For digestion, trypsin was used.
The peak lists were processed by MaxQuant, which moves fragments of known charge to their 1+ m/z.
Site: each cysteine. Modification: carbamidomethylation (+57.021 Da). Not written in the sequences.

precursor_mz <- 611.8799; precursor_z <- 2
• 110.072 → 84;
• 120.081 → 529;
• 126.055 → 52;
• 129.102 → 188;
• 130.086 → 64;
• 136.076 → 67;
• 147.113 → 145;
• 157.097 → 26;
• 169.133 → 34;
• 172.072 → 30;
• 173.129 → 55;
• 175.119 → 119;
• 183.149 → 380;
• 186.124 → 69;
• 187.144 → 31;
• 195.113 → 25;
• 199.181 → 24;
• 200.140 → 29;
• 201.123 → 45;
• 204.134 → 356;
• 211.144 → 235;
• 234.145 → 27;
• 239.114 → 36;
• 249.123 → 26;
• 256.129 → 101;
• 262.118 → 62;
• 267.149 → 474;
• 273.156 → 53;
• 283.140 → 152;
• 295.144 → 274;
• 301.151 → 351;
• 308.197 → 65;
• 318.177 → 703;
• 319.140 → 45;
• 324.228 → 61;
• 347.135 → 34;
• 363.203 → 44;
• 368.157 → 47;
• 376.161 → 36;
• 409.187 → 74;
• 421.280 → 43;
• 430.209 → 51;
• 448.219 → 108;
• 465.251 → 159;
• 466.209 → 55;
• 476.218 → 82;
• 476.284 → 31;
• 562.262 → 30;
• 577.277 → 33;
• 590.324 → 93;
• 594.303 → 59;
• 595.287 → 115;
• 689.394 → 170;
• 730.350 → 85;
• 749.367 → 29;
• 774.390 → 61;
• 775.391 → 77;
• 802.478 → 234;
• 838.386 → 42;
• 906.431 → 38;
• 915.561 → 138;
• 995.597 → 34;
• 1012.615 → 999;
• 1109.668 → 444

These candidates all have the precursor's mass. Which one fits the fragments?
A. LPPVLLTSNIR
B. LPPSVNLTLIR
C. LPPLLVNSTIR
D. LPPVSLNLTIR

LPPLLVNSTIR, listed as C. The counts of b and y ions that match are 7 for A, 6 for B, 11 for C and 6 for D.

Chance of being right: 99%
Ions assigned: 175.119 is y1 | 183.149 is a2 | 211.144 is b2 | 283.140 is internal VNS-H2O | 301.151 is internal VNS | 308.197 is b3 | 324.228 is internal PLL | 421.280 is b4 | 476.284 is y4 | 590.324 is y5 | 689.394 is y6 | 802.478 is y7 | 915.561 is y8 | 995.597 is y9-NH3 | 1012.615 is y9 | 1109.668 is y10